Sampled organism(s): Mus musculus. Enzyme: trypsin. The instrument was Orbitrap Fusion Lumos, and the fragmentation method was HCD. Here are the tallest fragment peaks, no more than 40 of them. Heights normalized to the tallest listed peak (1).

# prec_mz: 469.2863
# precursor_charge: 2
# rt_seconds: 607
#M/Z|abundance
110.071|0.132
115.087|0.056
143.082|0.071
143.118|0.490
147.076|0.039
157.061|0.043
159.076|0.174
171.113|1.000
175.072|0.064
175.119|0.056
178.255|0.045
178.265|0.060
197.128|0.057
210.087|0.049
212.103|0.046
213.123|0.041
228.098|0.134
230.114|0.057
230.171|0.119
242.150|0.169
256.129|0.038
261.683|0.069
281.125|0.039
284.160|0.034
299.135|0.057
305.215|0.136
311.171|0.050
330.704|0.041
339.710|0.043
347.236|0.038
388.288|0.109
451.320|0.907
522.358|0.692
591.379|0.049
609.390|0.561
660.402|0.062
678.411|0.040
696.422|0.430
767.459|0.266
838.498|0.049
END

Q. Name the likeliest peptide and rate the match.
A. VAASSAK[TMTpro] [99%]

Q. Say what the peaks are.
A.
171.113  b2
451.320  y1
522.358  y2
609.390  y3
143.118  a2
696.422  y4
767.459  y5
159.076  int. AS
242.150  b3
305.215  whole tag
143.082  int. AA
175.072  int. SS
230.114  int. AAS
115.087  int. AA-28
311.171  b4-18
838.498  y6
591.379  y3-18
212.103  int. AAS-18
339.710  y4-18^2
157.061  int. SS-18
678.411  y4-18
147.076  int. SS-28

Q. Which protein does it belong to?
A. Methylglutaconyl-CoA hydratase, mitochondrial (Auh, Q9JLZ3), residues 173 to 179.

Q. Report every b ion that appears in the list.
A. b2 and b3.

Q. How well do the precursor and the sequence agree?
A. Since the calculated m/z is 469.2855, the error works out to +1.7 ppm.